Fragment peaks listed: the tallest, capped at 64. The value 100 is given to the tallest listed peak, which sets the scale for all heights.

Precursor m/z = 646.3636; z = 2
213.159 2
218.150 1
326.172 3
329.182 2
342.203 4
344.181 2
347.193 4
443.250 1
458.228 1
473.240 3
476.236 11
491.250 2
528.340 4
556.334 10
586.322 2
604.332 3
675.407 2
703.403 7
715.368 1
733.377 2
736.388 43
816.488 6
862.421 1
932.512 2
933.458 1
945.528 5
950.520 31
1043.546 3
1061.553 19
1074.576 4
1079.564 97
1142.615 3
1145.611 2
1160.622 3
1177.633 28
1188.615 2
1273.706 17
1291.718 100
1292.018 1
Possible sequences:
- LVEK(hib)FLEEAK (prob. 90%)
Theoretical neutral mass: 1290.7071 Da | Mass error: +4.3 ppm | Matched intensity: 86% | Backbone bonds with an ion: 8 of 9 | Order not fixed by the main ion series: L1-V2
Peak labels: y2 (218.15); y3 (347.19); y4 (476.24); y6 (736.39); y7 (950.52); y8 (1079.56); b2 (213.16); b3 (342.20); b4 (556.33); b5 (703.40); b6 (816.49); b7 (945.53); b8 (1074.58); b9 (1145.61); y3-H2O (329.18); y4-H2O (458.23); y7-H2O (932.51); y8-H2O (1061.55); y9-H2O (1160.62); a4 (528.34); a5 (675.41); p (1291.72); internal EK(hib)-H2O (326.17); internal EK(hib) (344.18); internal VEK(hib) (443.25); internal EK(hib)F-H2O (473.24); internal EK(hib)F (491.25); internal EK(hib)FL (604.33)

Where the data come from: The sample comes from Mus musculus. Experimental condition: material: kidney. Cleaved with trypsin. Which instrument? timsTOF Pro. These are deconvoluted peaks, so an ion of higher charge, the precursor included, can appear at its 1+ m/z.